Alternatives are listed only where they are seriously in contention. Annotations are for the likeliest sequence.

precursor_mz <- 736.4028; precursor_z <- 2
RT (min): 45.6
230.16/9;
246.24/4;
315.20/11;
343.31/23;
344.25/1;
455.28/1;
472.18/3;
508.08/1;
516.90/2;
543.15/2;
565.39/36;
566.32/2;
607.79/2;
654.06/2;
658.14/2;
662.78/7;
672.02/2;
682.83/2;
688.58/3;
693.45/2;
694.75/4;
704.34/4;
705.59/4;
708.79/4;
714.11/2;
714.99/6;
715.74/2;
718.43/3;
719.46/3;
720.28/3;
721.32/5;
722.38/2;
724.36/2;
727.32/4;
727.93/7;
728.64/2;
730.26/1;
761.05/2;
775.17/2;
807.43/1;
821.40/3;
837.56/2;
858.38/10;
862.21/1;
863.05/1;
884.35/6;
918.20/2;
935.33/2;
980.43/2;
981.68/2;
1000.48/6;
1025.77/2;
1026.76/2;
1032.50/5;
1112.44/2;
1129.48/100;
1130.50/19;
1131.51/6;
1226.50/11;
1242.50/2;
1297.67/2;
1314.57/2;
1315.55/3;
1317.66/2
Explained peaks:
m/z 246.24: y2 +AR
m/z 472.18: y4 +PE
m/z 821.40: y6 +WY
m/z 1032.50: y8 +PN
m/z 516.90: y8^2
m/z 1129.48: y9 +P
m/z 565.39: y9^2
m/z 343.31: b1 +[+229.1629]-I
m/z 1000.48: b6
m/z 1226.50: b8 +PE
m/z 1297.67: b9 +A
m/z 315.20: a1
m/z 727.32: precursor-H2O^2
m/z 1130.50: y9+i
Candidate: [+229.1629]-IPPNWYPEAR (confidence 99%)
PTMs: a TMT 6/10/11-plex tag on the N-terminus
Calculated mass: 1470.7822 Da
Matched intensity: 61%
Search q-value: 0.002

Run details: Species of origin: Mus musculus. Peptides were produced with trypsin as the protease. Instrument and fragmentation method: LTQ Orbitrap Velos, CID. Fragments were measured at unit resolution, so match them within 0.5 m/z.